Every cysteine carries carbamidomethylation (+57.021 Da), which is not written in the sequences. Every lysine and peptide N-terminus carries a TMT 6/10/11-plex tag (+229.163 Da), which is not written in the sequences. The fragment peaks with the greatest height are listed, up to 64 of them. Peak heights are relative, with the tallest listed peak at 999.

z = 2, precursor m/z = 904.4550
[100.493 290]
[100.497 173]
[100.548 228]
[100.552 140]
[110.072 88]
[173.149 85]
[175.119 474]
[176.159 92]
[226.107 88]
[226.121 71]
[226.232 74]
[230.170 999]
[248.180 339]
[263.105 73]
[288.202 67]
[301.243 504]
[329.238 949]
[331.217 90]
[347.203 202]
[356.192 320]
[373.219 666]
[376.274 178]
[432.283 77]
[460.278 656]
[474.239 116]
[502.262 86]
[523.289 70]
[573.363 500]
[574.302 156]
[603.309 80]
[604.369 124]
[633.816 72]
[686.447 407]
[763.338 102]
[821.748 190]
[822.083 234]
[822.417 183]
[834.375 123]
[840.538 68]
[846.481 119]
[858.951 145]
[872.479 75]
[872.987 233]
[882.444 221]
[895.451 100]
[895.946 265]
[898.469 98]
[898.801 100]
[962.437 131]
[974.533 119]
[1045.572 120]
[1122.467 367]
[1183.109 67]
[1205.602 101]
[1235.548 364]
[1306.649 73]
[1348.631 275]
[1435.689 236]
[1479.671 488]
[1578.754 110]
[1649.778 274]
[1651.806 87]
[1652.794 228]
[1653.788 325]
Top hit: VMLLCQACTEPTR, 99%
Modifications: only the fixed ones
Molecular formula: C72[13C]4H131N20[15N]O23S3
Explained intensity: 61%
Backbone bonds with an ion: 11 of 12
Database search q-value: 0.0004
From protein: Large ribosomal subunit protein uL24 (rplX, A0A6P1ZGQ6)
Observed mass: 1806.895 Da
Order not fixed by the main ion series: P11-T12
Labelled peaks:
175.12  y1
230.17  intact tag
301.24  a1
329.24  b1
356.19  y3-NH3
373.22  y3
432.28  a2
460.28  b2
502.26  y4
573.36  b3
603.31  y5
686.45  b4
763.34  y6
834.38  y7
846.48  b5
895.45  parent-H2O²⁺
895.95  parent-NH3²⁺
962.44  y8
974.53  b6
1045.57  b7
1122.47  y9
1205.60  b8
1235.55  y10
1306.65  b9
1348.63  y11
1435.69  b10
1479.67  y12

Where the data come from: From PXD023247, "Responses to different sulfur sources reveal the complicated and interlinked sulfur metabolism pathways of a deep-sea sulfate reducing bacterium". The biological material was derived from Oceanidesulfovibrio marinus. Recorded for this sample: run type: fraction series; strain: CS1; material: cells. The proteins had been digested by trypsin. The instrument in this experiment was Q Exactive Plus; ions were fragmented by HCD.